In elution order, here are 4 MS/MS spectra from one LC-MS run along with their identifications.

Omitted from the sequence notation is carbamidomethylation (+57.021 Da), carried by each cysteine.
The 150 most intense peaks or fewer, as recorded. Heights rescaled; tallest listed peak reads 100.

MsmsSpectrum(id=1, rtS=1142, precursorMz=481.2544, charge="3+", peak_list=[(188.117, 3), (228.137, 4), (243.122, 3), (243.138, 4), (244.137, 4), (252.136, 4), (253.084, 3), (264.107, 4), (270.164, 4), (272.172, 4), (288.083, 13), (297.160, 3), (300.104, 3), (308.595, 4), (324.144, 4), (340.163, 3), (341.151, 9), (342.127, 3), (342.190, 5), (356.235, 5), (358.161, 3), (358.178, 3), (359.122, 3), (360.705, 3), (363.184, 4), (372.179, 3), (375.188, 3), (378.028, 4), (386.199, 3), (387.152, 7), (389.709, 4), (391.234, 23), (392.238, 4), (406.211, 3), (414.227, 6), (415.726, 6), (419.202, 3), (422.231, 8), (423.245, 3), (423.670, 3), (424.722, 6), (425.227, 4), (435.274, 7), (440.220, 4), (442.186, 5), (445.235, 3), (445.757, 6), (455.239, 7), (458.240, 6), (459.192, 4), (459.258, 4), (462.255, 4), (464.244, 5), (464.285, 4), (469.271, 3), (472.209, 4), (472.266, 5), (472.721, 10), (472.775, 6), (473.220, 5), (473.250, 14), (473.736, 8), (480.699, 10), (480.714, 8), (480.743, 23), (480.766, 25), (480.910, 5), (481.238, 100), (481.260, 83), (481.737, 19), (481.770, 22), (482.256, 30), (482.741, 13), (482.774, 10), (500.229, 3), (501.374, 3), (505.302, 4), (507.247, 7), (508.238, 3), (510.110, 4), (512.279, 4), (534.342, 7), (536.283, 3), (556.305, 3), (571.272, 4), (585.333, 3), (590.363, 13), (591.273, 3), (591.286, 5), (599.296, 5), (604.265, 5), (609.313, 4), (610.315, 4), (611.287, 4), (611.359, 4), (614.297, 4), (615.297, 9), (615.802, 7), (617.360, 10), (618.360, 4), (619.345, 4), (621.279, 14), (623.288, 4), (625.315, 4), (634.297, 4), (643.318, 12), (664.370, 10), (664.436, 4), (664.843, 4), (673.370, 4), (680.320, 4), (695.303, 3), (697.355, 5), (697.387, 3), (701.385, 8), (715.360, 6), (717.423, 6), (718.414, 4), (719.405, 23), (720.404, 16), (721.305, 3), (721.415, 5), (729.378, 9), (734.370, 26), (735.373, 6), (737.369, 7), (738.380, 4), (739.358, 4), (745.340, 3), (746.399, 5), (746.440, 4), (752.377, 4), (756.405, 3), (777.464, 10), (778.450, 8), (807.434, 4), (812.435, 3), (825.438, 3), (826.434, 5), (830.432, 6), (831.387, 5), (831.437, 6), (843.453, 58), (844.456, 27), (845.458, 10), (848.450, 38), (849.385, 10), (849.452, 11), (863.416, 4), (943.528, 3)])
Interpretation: IVDGDVPENLKDK, fairly confident, 90%
Modifications: none
Chemical formula: C62H104N16O23
Backbone bonds with an ion: 6 of 12
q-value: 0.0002
Peak annotations:
422.231  y7++
500.229  b5
599.296  b6
615.297  y11++
615.802  y11++ iso1
617.360  y5
618.360  y5 iso1
664.843  y12++
729.378  y6-NH3
746.399  y6
825.438  y7-H2O
826.434  y7-NH3
843.453  y7
844.456  y7 iso1
845.458  y7 iso2

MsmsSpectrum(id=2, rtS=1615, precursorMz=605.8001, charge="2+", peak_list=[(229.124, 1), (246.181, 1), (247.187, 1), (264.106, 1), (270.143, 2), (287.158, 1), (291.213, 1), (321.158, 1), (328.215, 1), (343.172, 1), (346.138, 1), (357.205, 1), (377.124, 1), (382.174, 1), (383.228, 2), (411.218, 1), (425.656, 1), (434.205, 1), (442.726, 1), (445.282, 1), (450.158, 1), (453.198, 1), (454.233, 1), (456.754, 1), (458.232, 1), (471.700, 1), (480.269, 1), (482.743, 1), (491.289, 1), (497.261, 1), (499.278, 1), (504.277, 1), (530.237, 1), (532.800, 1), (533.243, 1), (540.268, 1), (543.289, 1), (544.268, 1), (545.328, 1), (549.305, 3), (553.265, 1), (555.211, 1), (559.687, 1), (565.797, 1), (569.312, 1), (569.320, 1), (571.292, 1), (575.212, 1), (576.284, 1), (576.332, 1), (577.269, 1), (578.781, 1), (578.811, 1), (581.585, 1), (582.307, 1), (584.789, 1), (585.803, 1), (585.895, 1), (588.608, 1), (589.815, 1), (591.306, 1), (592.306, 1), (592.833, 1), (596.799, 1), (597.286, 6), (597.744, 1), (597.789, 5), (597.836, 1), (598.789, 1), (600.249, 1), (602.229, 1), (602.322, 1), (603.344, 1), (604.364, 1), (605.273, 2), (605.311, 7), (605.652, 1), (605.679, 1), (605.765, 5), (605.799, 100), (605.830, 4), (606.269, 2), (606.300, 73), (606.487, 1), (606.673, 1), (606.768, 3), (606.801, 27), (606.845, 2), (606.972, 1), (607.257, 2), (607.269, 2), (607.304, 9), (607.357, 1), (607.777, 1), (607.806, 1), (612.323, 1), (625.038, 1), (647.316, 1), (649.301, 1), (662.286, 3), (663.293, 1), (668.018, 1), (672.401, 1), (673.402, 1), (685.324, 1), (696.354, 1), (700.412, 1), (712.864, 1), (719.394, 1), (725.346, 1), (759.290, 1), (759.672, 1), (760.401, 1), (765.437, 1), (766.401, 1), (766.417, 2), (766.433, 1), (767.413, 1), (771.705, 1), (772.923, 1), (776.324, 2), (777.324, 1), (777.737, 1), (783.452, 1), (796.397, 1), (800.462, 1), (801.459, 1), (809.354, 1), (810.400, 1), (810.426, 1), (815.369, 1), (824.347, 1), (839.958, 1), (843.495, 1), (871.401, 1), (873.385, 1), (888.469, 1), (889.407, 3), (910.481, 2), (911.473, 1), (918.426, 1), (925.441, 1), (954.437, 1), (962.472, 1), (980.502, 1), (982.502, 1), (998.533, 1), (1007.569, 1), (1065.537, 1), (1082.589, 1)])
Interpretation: REGFGDNLFR, confident, 99%
Modifications: none
Chemical formula: C53H79N17O16
Backbone bonds with an ion: 5 of 9
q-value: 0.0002
Peak annotations:
343.172  b3
530.237  b5-NH3
549.305  y4
596.799  precursor-H2O++
597.286  precursor-NH3++
597.789  precursor-NH3++ iso1
605.799  precursor++
606.300  precursor++ iso1
647.316  y5-NH3
662.286  b6
663.293  b6 iso1
759.290  b7-NH3
776.324  b7
777.324  b7 iso1
871.401  b8-H2O
889.407  b8
925.441  y8

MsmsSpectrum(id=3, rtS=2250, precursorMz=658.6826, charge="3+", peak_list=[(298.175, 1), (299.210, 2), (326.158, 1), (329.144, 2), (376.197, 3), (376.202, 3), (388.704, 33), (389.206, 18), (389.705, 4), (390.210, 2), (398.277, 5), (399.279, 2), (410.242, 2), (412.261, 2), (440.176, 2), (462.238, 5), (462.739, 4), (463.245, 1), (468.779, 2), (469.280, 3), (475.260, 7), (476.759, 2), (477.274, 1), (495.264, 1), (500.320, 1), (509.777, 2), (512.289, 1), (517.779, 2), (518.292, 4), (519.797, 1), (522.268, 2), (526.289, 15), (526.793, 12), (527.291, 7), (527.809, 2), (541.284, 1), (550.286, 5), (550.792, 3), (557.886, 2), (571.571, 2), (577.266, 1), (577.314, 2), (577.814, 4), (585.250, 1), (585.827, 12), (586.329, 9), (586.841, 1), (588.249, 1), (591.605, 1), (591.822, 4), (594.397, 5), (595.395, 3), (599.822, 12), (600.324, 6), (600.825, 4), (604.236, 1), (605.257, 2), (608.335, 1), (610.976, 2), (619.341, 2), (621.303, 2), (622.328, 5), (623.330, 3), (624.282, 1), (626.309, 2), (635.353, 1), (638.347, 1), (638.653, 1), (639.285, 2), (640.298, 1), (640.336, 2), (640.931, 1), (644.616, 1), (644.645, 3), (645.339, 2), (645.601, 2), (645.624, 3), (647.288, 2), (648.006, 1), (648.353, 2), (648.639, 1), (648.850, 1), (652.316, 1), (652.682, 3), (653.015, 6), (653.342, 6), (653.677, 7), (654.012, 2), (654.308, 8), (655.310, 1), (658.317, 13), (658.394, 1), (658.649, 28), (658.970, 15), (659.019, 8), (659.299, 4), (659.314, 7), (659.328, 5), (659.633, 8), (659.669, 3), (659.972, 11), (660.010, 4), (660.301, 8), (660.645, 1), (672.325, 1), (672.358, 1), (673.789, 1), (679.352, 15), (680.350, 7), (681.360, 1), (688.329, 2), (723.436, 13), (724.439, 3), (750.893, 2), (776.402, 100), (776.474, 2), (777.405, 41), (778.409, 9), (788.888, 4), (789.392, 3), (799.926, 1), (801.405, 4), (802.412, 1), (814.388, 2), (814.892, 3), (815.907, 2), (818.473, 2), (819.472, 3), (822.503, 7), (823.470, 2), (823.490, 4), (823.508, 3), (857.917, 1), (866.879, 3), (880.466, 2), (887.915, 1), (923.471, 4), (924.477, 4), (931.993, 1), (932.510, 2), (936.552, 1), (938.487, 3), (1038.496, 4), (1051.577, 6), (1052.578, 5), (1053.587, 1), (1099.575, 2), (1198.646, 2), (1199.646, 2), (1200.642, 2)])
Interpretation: LGKVPVEVNDYPGFVANR, fairly confident, 90%
Modifications: none
Chemical formula: C90H140N24O26
Backbone bonds with an ion: 7 of 17
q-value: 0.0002
Peak annotations:
299.210  b3
398.277  b4
399.279  b4 iso1
462.238  y8++
462.739  y8++ iso1
463.245  y8++ iso2
468.779  b9++
517.779  b10-NH3++
526.289  b10++
526.793  b10++ iso1
527.291  b10++ iso2
594.397  b6
595.395  b6 iso1
626.309  y11++
652.682  precursor-H2O+++
653.015  precursor-NH3+++
723.436  b7
724.439  b7 iso1
788.888  y14++
789.392  y14++ iso1
822.503  b8
823.508  b8 iso1
923.471  y8
924.477  y8 iso1
936.552  b9
1038.496  y9
1051.577  b10
1052.578  b10 iso1
1053.587  b10 iso2

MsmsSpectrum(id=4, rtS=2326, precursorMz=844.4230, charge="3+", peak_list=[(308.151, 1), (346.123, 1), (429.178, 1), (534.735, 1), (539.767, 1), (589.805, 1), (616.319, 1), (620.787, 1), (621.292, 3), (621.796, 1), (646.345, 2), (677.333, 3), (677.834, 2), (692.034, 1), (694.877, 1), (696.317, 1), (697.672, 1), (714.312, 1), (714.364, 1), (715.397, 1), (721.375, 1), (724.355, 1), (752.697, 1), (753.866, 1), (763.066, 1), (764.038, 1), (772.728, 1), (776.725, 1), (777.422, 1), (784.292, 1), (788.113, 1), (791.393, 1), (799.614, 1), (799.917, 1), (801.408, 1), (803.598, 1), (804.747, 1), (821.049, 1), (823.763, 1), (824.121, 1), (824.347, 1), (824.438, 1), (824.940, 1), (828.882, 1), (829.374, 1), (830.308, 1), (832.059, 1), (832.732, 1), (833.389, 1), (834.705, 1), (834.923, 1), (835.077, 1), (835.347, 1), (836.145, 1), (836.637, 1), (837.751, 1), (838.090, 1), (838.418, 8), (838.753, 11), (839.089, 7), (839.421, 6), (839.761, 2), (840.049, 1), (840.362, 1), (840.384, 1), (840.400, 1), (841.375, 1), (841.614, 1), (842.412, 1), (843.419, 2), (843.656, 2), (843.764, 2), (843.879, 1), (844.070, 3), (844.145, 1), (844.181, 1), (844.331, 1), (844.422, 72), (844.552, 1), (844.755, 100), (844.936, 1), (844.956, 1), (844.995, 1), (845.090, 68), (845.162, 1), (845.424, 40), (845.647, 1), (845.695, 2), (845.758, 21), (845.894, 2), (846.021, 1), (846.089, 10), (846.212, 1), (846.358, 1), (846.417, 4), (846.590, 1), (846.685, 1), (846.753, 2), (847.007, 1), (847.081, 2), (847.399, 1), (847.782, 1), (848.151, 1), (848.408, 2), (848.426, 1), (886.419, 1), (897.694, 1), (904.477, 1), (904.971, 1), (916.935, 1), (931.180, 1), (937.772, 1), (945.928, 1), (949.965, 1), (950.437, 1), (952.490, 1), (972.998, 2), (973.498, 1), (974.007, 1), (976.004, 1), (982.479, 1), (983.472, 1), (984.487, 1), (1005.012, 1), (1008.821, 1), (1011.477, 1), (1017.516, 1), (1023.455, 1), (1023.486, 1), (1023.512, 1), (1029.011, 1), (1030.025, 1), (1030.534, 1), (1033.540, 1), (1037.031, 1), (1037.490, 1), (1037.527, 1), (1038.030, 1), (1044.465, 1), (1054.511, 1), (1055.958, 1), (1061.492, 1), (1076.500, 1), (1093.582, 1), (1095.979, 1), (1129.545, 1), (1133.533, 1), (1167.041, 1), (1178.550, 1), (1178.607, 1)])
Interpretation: ESEIQHLLIDLPSVDKEHDEGK, fairly confident, 90%
Modifications: none
Chemical formula: C109H175N29O40
Backbone bonds with an ion: 11 of 21
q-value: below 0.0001
Peak annotations:
346.123  b3
589.805  b10++
620.787  y11++
646.345  b11++
677.333  y12++
677.834  y12++ iso1
694.877  b12++
714.312  y6
791.393  y14++
801.408  y21+++
838.418  precursor-H2O+++
838.753  precursor-H2O+++ iso1
839.089  precursor-H2O+++ iso2
839.421  precursor-H2O+++ iso3
842.412  y7
844.422  precursor+++
844.755  precursor+++ iso1
904.477  y16++
904.971  y16++ iso1
972.998  y17++
973.498  y17++ iso1
974.007  y17++ iso2
1033.540  b18-H2O++
1037.031  y18++
1037.527  y18++ iso1
1038.030  y18++ iso2
1093.582  y19++
1178.607  b10

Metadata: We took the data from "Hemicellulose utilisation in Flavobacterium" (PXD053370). This sample is of Flavobacterium sp. F52 origin. Cultures harvested at mid-late growth, lysed by boiling in LDS buffer, single SDS-PAGE gel band excised, reduced/alkylated, trypsin digested; nanoLC-ESI-MS/MS on Orbitrap Fusion, 60 min gradient, 25 cm column; MaxQuant LFQ. Sample details: material: whole cells; medium: minimal A medium with glucose. Protease used: trypsin. Note that the instrument was Orbitrap Fusion.